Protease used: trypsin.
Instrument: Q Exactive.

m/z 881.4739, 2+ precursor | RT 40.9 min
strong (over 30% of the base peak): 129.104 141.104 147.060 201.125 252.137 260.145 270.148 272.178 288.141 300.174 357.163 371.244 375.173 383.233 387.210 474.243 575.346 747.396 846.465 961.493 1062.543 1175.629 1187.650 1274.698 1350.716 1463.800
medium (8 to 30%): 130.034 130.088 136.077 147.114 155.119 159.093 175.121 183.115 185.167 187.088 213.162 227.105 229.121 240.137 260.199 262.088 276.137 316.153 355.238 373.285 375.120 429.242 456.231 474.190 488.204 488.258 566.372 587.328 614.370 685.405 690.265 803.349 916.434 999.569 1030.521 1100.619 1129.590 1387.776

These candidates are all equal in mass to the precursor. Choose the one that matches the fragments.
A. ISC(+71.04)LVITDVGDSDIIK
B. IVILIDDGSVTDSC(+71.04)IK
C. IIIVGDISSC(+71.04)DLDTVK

ISC(+71.04)LVITDVGDSDIIK, option A. Matches (b and y ions) = 15 for A, 3 for B and 2 for C.

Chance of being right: 90%
Fragment assignments: 1175.629: y11 | 357.163: b3-H2O | 375.173: b3 | 1062.543: y10 | 1274.698: y12 | 474.243: int SC(+71.04)LV | 747.396: y7 | 387.210: int C(+71.04)LV | 129.104: y1-H2O | 201.125: b2 | 846.465: y8 | 575.346: y5 | 961.493: y9 | 587.328: b5 | 488.258: b4 | 147.114: y1 | 260.199: y2 | 373.285: y3 | 1387.776: y13 | 316.153: int TDV | 375.120: int GDSD | 429.242: int VITD | 183.115: b2-H2O | 130.088: y1-NH3